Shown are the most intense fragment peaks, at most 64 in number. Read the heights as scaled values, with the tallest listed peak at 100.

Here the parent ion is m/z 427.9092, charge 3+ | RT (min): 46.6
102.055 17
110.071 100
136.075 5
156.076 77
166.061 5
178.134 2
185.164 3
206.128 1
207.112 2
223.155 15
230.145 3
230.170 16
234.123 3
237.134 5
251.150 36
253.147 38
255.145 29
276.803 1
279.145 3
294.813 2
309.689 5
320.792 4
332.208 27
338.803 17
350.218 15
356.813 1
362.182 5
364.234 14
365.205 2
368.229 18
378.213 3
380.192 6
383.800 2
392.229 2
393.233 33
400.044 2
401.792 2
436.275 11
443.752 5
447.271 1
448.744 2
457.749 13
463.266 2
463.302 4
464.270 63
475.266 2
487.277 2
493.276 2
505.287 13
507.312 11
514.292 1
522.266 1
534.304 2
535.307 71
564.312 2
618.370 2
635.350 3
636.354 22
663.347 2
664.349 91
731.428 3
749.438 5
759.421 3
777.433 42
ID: (tmt)-YAAELHLVH, 0.99
Modified residues: a TMT 6/10/11-plex tag on the N-terminus | Chemical formula: C57[13C]4H93N14[15N]O15 | Cleavages seen: 8 of 8 | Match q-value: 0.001 | Termini: one end was not made by the enzyme | Order not fixed by the main ion series: none
Assignments:
102.055 17 E immonium
110.071 100 H immonium
136.075 5 Y immonium
156.076 77 y1
166.061 5 ?
178.134 2 ?
185.164 3 ?
206.128 1 ?
207.112 2 ?
223.155 15 int(LH-CO)
230.145 3 ?
230.170 16 cleaved tag
234.123 3 ?
237.134 5 y2-H2O
251.150 36 int(LH)
253.147 38 y4²⁺
255.145 29 y2
276.803 1 ?
279.145 3 ?
294.813 2 ?
309.689 5 y5²⁺
320.792 4 ?
332.208 27 ?
338.803 17 ?
350.218 15 y3-H2O
356.813 1 ?
362.182 5 int(ELH-H2O)
364.234 14 int(LHL)
365.205 2 y6-H2O²⁺
368.229 18 y3
378.213 3 ?
380.192 6 int(ELH)
383.800 2 ?
392.229 2 ?
393.233 33 b1
400.044 2 ?
401.792 2 ?
436.275 11 a2
443.752 5 ?
447.271 1 ?
448.744 2 b6-H2O²⁺
457.749 13 b6²⁺
463.266 2 ?
463.302 4 int(LHLV)
464.270 63 b2
475.266 2 ?
487.277 2 y4-H2O
493.276 2 int(ELHL)
505.287 13 y4
507.312 11 a3
514.292 1 b7²⁺
522.266 1 ?
534.304 2 ?
535.307 71 b3
564.312 2 ?
618.370 2 y5
635.350 3 ?
636.354 22 a4
663.347 2 ?
664.349 91 b4
731.428 3 ?
749.438 5 a5
759.421 3 b5-H2O
777.433 42 b5

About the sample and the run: The sample material stems from Mus musculus. Sample conditions: strain: C57BL/6J; material: quadriceps muscle; extract: TiO2 phosphopeptide enrichment (acetyl-lysine flow-through); sex: female; mixed groups: young, aged, aged + Corylin, pooled reference. Proteins were cut into peptides with trypsin. These spectra were measured on Orbitrap Fusion Lumos.